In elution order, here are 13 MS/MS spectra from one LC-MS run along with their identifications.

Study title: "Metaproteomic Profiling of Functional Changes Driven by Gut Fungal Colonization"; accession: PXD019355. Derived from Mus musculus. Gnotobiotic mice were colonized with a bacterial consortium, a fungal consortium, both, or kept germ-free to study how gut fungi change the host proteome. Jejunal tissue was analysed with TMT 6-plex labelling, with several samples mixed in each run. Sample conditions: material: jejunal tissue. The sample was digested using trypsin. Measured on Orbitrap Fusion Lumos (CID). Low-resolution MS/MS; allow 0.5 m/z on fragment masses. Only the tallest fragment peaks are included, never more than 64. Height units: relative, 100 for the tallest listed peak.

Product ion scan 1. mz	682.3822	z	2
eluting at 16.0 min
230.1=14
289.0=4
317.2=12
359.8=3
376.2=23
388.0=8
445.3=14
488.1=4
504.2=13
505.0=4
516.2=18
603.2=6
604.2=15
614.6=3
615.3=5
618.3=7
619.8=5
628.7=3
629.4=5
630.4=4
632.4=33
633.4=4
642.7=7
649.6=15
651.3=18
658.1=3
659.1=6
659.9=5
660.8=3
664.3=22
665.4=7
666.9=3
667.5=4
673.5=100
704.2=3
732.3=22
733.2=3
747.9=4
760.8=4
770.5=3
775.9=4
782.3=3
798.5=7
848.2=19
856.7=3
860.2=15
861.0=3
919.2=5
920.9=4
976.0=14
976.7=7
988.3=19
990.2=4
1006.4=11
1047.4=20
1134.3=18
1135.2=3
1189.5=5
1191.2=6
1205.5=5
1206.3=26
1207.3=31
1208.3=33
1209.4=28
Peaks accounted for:
376.2	y_1
504.2	y_2
632.4	y_3
848.2	y_5
1047.4	y_8
317.2	b_1
388.0	b_2
516.2	b_4
603.2	b_5
732.3	b_6
860.2	b_7
988.3	b_8
289.0	a_1
488.1	a_4
673.5	p-H2O²⁺
505.0	y_2 isotope
633.4	y_3 isotope
733.2	b_6 isotope
Candidate: [TMT6plex]-SAGASEQQK[TMT6plex] [0.99]
Formula: C51[13C]8H100N14[15N]2O20
Calculated monoisotopic mass: 1362.7509 Da
Precursor mass error: -0.8 ppm
Protein match: Cadherin-related family member 2 (Cdhr2, E9Q7P9)
Order taken from the database: G3-A4

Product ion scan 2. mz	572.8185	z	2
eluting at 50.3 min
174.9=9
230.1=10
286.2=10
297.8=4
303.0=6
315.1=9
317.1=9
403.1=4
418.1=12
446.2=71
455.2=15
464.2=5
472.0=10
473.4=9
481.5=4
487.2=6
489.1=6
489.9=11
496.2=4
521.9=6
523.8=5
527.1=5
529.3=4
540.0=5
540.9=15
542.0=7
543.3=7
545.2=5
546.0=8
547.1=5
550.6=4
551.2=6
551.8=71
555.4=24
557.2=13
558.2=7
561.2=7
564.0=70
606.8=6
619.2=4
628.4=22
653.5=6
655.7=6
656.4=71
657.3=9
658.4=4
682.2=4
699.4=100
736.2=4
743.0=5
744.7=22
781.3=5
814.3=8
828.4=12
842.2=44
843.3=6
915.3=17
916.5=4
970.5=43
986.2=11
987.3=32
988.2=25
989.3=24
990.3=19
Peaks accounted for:
303.0	y_2
699.4	y_5
828.4	y_6
317.1	b_1
446.2	b_2
543.3	b_3
656.4	b_4
970.5	b_6
286.2	y_2-NH3
682.2	y_5-NH3
418.1	a_2
564.0	p-H2O²⁺
657.3	b_4 isotope
Candidate: [TMT6plex]-SEPIWQR [0.98]
Formula: C49[13C]4H82N13[15N]O14
Calculated monoisotopic mass: 1143.6239 Da
Precursor mass error: -1.3 ppm
Protein match: Sulfotransferase 2B1 (Sult2b1, O35400)
Order taken from the database: none

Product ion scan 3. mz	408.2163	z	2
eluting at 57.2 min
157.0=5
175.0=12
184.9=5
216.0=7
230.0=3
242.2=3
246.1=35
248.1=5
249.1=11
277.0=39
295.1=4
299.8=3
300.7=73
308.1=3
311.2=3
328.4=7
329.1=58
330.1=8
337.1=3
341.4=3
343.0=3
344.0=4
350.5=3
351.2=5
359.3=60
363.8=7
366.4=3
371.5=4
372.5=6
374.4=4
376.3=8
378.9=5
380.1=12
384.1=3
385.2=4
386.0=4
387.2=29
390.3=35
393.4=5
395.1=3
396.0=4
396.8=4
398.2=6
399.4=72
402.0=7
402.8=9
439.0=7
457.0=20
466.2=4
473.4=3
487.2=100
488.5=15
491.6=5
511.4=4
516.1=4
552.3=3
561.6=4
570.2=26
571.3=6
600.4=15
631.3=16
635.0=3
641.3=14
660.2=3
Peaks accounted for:
175.0	y_1
246.1	y_2
359.3	y_3
488.5	y_4
457.0	b_4
570.2	b_5
641.3	b_6
399.4	p-H2O²⁺
571.3	b_5 isotope
Candidate: [Acetyl]-DAVELAR [0.90]
Formula: C34H58N10O13
Calculated monoisotopic mass: 814.4185 Da
Precursor mass error: -0.5 ppm
Protein match: E3 ubiquitin-protein ligase TRIM17 (Trim17, Q7TPM3)
Order taken from the database: D1-V3

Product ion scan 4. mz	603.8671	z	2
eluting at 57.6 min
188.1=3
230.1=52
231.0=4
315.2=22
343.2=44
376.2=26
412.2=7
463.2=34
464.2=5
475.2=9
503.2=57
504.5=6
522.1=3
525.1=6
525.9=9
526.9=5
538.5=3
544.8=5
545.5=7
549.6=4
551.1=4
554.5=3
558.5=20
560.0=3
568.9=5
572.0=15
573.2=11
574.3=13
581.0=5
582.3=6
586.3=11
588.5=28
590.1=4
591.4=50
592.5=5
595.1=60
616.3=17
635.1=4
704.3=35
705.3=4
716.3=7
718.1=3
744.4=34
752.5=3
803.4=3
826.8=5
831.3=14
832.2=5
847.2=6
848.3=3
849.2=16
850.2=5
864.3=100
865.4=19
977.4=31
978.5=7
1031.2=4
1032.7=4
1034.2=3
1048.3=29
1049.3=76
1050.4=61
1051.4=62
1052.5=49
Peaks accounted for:
376.2	y_1
704.3	y_5
864.3	y_6
343.2	b_1
503.2	b_2
574.3	b_3
831.3	b_6
616.3	y_4-NH3
315.2	a_1
475.2	a_2
595.1	p-H2O²⁺
705.3	y_5 isotope
832.2	b_6 isotope
865.4	y_6 isotope
Candidate: [TMT6plex]-LC[Carbamidomethyl]ASGIK[TMT6plex] [0.85]
Formula: C47[13C]8H97N11[15N]2O14S
Calculated monoisotopic mass: 1205.7208 Da
Precursor mass error: -0.9 ppm
Protein match: T-cell antigen CD7 (Cd7, P50283)
Order taken from the database: S4-I6

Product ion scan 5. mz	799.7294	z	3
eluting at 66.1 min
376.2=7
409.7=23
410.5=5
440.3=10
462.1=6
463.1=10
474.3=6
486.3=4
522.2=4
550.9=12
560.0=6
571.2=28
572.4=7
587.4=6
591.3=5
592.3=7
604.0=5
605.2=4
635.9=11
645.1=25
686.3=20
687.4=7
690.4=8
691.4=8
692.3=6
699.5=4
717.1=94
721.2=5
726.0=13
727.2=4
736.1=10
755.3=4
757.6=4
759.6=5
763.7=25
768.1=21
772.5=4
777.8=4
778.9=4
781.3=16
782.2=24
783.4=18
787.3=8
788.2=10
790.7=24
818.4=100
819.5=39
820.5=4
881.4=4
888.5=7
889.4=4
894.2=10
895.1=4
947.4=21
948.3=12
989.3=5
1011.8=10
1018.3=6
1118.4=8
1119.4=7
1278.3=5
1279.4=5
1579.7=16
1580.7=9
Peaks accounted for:
376.2	y_1
463.1	y_2
592.3	y_3
721.2	y_4
818.4	y_5
409.7	y_5²⁺
947.4	y_6
755.3	y_11²⁺
587.4	b_3
686.3	b_4
787.3	b_5
888.5	b_6
1118.4	b_8
690.4	b_10²⁺
726.0	b_11²⁺
1579.7	b_12
790.7	b_12²⁺
1011.8	b_16²⁺
550.9	b_8-H2O²⁺
717.1	b_11-H2O²⁺
781.3	b_12-H2O²⁺
687.4	b_4 isotope
819.5	y_5 isotope
889.4	b_6 isotope
948.3	y_6 isotope
1580.7	b_12 isotope
Candidate: [TMT6plex]-DEIVTTTEC[Carbamidomethyl]TAEPEESK[TMT6plex] [0.99]
Formula: C94[13C]8H167N21[15N]2O40S
Calculated monoisotopic mass: 2396.1670 Da
Precursor mass error: -0.3 ppm
Protein match: Polymeric immunoglobulin receptor (Pigr, O70570)
Order taken from the database: D1-I3, T7-E8, C9-T10

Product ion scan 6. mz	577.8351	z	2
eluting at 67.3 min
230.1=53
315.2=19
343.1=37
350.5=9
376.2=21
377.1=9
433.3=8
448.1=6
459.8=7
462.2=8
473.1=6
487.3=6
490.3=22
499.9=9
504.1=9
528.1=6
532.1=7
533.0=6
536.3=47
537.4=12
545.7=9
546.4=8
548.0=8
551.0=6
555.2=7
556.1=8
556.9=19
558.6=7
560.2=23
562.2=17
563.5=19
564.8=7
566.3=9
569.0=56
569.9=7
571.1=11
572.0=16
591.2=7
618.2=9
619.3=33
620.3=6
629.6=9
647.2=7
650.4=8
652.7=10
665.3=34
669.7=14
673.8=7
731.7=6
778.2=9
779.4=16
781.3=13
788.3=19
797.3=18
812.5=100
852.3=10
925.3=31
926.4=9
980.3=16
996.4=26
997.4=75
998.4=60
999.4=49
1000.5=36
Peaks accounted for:
665.3	y_5
778.2	y_6
490.3	b_2
618.2	b_3
852.3	b_5
647.2	y_5-H2O
462.2	a_2
569.0	p-H2O²⁺
Candidate: [TMT6plex]-FLQPHQR [0.90]
Formula: C50[13C]4H84N15[15N]O12
Calculated monoisotopic mass: 1153.6559 Da
Precursor mass error: -0.2 ppm
Protein match: Protein SDA1 homolog (Sdad1, Q80UZ2)
Order taken from the database: P4-H5, Q6-R7

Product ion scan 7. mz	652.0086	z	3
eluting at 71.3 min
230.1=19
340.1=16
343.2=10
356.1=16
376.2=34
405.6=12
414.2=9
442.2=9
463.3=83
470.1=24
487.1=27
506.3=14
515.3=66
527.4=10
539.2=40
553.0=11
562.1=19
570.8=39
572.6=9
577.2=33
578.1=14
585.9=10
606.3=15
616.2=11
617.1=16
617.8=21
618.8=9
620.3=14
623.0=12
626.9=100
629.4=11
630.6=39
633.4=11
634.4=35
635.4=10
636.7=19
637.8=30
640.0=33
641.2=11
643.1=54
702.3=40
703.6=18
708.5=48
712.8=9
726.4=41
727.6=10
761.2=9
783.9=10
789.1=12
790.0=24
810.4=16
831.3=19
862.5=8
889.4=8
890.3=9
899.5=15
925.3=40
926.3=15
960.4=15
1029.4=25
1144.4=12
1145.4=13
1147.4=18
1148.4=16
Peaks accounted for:
376.2	y_1
539.2	y_2
702.3	y_3
831.3	y_4
1029.4	y_6
515.3	y_6²⁺
1144.4	y_7
572.6	y_7²⁺
356.1	b_4²⁺
810.4	b_5
405.6	b_5²⁺
925.3	b_6
463.3	b_6²⁺
562.1	b_8²⁺
626.9	b_9²⁺
708.5	b_10²⁺
790.0	b_11²⁺
617.8	b_9-H2O²⁺
926.3	b_6 isotope
Candidate: [TMT6plex]-C[Carbamidomethyl]HLAVDPTEYYK[TMT6plex] [0.99]
Formula: C83[13C]8H138N18[15N]2O25S
Calculated monoisotopic mass: 1953.0072 Da
Precursor mass error: -1.6 ppm
Protein match: Mucin-2 (Muc2, Q80Z19)
Order taken from the database: C1-A4, P7-T8

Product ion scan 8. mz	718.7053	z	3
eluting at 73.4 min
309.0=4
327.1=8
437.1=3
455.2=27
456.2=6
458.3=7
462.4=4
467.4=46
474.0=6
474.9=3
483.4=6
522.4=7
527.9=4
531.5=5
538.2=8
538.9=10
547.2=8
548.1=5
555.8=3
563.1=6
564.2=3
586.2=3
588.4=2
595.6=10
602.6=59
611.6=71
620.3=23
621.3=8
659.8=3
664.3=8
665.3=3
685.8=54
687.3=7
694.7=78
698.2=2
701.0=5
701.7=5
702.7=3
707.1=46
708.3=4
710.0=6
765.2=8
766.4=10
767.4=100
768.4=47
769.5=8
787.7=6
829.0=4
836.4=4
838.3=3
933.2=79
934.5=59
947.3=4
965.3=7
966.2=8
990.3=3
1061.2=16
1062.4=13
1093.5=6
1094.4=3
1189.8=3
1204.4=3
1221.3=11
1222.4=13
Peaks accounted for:
563.1	y_5
664.3	y_6
765.2	y_7
933.2	y_9
467.4	y_9²⁺
1061.2	y_10
595.6	y_11²⁺
694.7	y_13²⁺
620.3	b_4
767.4	b_5
965.3	b_7
1093.5	b_8
547.2	b_8²⁺
1221.3	b_9
611.6	b_9²⁺
659.8	b_10²⁺
990.3	b_17²⁺
564.2	y_5 isotope
621.3	b_4 isotope
665.3	y_6 isotope
768.4	b_5 isotope
1094.4	b_8 isotope
Candidate: [TMT6plex]-GGYIFPTQQPATTTEASR [0.99]
Formula: C92[13C]4H149N24[15N]O31
Calculated monoisotopic mass: 2153.0956 Da
Precursor mass error: -0.7 ppm
Protein match: Sucrase-isomaltase, intestinal (Mgam, A0A571BF69)
Order taken from the database: G1-I4, P6-T7, T14-S17

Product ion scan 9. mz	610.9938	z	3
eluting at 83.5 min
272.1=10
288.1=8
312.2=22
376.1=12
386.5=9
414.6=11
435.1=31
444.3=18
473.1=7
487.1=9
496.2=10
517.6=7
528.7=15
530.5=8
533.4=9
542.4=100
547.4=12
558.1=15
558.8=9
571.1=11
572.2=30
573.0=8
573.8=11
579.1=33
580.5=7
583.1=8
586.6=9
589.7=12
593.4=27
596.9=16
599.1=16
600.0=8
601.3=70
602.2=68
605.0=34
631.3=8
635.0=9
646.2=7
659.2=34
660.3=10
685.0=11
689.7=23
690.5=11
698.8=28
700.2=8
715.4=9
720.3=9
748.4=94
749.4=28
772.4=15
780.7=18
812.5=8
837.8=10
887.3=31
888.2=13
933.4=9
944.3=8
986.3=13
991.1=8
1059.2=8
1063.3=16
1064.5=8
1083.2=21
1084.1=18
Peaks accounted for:
272.1	y_2
435.1	y_3
572.2	y_4
659.2	y_5
772.4	y_6
887.3	y_7
444.3	y_7²⁺
542.4	y_9²⁺
487.1	b_3
601.3	b_4
748.4	b_5
944.3	b_7
530.5	b_8²⁺
698.8	b_11²⁺
720.3	a_5
605.0	p-H2O³⁺
573.0	y_4 isotope
660.3	y_5 isotope
749.4	b_5 isotope
888.2	y_7 isotope
Candidate: [TMT6plex]-VASNFPVDLSHYPR [0.99]
Formula: C81[13C]4H128N21[15N]O23
Calculated monoisotopic mass: 1829.9627 Da
Precursor mass error: -1.7 ppm
Protein match: Apolipoprotein B-100 (Apob, E9Q414)
Order taken from the database: V1-S3, P6-V7, P13-R14

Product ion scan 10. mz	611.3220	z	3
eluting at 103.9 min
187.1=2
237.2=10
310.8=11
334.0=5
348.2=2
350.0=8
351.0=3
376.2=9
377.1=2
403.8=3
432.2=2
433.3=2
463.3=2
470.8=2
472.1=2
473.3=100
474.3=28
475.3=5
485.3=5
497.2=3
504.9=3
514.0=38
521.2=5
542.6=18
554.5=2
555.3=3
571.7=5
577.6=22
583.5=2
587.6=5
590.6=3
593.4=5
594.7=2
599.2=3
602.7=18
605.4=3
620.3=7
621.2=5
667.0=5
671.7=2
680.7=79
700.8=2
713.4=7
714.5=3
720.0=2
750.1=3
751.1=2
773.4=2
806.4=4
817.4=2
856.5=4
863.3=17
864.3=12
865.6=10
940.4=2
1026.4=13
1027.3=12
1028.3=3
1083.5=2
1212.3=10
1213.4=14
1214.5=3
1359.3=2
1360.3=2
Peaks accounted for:
376.2	y_1
473.3	y_2
237.2	y_2²⁺
620.3	y_3
310.8	y_3²⁺
806.4	y_5
403.8	y_5²⁺
485.3	y_6²⁺
750.1	b_4
863.3	b_5
432.2	b_5²⁺
1026.4	b_6
514.0	b_6²⁺
1083.5	b_7
542.6	b_7²⁺
680.7	b_9²⁺
605.4	p-H2O³⁺
377.1	y_1 isotope
474.3	y_2 isotope
864.3	b_5 isotope
Candidate: [TMT6plex]-EDEFLYGEFPK[TMT6plex] [0.99]
Formula: C81[13C]8H128N14[15N]2O25
Calculated monoisotopic mass: 1830.9446 Da
Precursor mass error: -0.2 ppm
Protein match: Lactase/phlorizin hydrolase (Lct, F8VPT3)
Order taken from the database: E1-F4

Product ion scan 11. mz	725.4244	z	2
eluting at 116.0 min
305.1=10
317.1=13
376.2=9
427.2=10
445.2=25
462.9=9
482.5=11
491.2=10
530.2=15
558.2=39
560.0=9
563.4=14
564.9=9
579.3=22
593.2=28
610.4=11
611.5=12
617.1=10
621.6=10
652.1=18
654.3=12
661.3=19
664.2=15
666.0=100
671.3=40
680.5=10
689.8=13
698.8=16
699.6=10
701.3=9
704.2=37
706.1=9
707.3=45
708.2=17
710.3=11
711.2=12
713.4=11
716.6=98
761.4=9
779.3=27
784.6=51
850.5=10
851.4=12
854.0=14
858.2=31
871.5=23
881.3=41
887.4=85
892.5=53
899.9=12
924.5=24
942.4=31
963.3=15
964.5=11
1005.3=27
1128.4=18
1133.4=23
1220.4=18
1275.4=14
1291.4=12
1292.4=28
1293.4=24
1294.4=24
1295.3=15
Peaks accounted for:
579.3	y_4
666.0	y_5
779.3	y_6
892.5	y_7
1133.4	y_9
317.1	b_1
445.2	b_2
558.2	b_3
671.3	b_4
784.6	b_5
871.5	b_6
942.4	b_7
305.1	y_2-NH3
491.2	y_3-NH3
427.2	b_2-H2O
654.3	b_4-NH3
924.5	b_7-H2O
530.2	a_3
716.6	p-H2O²⁺
Candidate: [TMT6plex]-SQILISAWFR [0.99]
Formula: C66[13C]4H109N16[15N]O16
Calculated monoisotopic mass: 1448.8343 Da
Precursor mass error: -0.0 ppm
Protein match: Unconventional myosin-Ia (Myo1a, O88329)
Order taken from the database: W8-R10

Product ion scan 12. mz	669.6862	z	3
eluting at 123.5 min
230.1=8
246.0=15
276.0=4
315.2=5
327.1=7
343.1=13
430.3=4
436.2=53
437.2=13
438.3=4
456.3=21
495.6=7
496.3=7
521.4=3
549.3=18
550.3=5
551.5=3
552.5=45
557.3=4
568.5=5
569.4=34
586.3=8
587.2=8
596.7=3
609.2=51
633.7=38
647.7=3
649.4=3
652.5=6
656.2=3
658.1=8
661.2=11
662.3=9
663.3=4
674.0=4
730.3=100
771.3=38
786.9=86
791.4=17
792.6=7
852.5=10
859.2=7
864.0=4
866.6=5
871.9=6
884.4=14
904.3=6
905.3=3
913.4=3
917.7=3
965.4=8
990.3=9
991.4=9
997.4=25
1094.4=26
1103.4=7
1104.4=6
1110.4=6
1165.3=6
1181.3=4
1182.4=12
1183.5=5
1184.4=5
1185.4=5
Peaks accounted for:
436.2	y_3
549.3	y_4
662.3	y_5
791.4	y_6
552.5	b_9²⁺
609.2	b_10²⁺
730.3	b_12²⁺
786.9	b_13²⁺
866.6	b_14²⁺
437.2	y_3 isotope
550.3	y_4 isotope
663.3	y_5 isotope
792.6	y_6 isotope
Candidate: [TMT6plex]-GVGTDEAMLIEILC[Carbamidomethyl]TR [0.90]
Formula: C82[13C]4H148N21[15N]O28S2
Calculated monoisotopic mass: 2006.0379 Da
Precursor mass error: -0.6 ppm
Protein match: Annexin A13 (Anxa13, Q99JG3)
Order taken from the database: G1-L9, T15-R16

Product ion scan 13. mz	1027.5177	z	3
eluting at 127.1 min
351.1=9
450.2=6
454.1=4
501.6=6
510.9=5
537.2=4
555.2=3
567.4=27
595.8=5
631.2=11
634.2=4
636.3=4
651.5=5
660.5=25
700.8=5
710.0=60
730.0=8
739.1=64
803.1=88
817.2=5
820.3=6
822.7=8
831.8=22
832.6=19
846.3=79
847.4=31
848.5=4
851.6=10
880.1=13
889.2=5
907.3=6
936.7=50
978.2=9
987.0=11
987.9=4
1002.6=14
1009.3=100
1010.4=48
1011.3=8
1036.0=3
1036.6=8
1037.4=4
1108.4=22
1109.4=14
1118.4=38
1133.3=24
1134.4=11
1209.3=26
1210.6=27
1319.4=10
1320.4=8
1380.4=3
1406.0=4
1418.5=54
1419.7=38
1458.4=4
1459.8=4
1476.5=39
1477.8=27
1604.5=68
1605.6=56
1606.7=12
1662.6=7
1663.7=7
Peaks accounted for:
634.2	y_5
846.3	y_7
1009.3	y_8
1108.4	y_9
1209.3	y_10
1476.5	y_13
739.1	y_13²⁺
1662.6	y_14
831.8	y_14²⁺
820.3	b_6
907.3	b_7
1133.3	b_9
567.4	b_9²⁺
1319.4	b_11
1418.5	b_12
1604.5	b_13
803.1	b_13²⁺
851.6	b_14²⁺
880.1	b_15²⁺
936.7	b_16²⁺
987.0	b_17²⁺
1036.6	b_18²⁺
1118.4	b_19²⁺
822.7	y_14-H2O²⁺
889.2	b_7-H2O
730.0	y_13-H2O²⁺ or y_13-NH3²⁺
847.4	y_7 isotope
1010.4	y_8 isotope
1109.4	y_9 isotope
1134.4	b_9 isotope
1320.4	b_11 isotope
1605.6	b_13 isotope
1663.7	y_14 isotope
Candidate: [TMT6plex]-ESDGTTSLIGEVWPGLTVYPDFTNPR [0.90]
Formula: C136[13C]4H211N32[15N]O45
Calculated monoisotopic mass: 3079.5341 Da
Precursor mass error: -0.9 ppm
Protein match: Sucrase-isomaltase, intestinal (Sis, F8VQM5)
Order taken from the database: E1-T6, G10-E11, P20-D21, F22-R26